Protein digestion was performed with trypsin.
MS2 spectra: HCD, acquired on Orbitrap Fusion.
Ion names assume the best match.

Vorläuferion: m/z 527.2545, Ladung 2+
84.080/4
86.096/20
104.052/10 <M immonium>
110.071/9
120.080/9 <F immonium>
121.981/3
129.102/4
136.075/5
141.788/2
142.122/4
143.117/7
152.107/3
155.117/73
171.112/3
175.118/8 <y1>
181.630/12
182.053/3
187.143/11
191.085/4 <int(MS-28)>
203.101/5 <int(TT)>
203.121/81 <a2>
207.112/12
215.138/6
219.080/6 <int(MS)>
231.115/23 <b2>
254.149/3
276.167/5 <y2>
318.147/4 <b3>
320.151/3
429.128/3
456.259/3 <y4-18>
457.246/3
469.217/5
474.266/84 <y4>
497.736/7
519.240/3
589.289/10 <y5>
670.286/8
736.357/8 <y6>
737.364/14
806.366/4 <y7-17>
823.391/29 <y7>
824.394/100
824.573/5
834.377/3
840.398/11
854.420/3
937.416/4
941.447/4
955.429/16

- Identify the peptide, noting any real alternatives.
    VMSFDPTTR [almost certain, 99%]

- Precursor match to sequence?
  The calculated m/z comes out at 527.2553, for an error of -1.5 ppm.

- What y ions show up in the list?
  y1, y2, y4, y5, y6 and y7.

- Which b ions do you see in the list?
  b2 and b3.

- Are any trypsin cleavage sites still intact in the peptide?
  No missed sites.